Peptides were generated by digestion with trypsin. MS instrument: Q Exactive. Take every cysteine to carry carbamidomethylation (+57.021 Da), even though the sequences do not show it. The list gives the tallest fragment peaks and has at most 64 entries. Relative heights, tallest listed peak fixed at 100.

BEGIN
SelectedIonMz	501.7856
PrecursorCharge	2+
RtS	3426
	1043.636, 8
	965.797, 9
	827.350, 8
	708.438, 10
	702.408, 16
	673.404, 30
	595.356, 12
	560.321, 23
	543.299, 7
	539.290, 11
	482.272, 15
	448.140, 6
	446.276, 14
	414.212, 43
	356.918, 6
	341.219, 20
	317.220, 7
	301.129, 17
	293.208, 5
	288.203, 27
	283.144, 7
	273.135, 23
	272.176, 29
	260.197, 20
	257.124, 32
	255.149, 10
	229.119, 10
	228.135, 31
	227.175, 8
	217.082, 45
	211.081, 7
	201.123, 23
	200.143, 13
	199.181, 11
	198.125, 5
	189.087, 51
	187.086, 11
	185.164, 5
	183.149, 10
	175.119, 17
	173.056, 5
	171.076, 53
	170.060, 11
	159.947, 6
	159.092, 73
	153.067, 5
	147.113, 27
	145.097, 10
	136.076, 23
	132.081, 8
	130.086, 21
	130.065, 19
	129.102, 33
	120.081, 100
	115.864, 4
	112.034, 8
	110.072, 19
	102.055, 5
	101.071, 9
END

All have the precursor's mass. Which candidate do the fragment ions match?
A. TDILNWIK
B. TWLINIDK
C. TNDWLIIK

Option A: TDILNWIK. The counts of b and y ions that match are 6 for A, 1 for B and 2 for C.

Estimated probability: 0.99
Peaks accounted for: 147.11 y1 | 260.20 y2 | 446.28 y3 | 560.32 y4 | 673.40 y5 | 217.08 b2 | 129.10 y1-H2O | 130.09 y1-NH3 | 543.30 y4-NH3 | 189.09 a2 | 341.22 internal ILN | 414.21 internal LNW | 159.09 immonium W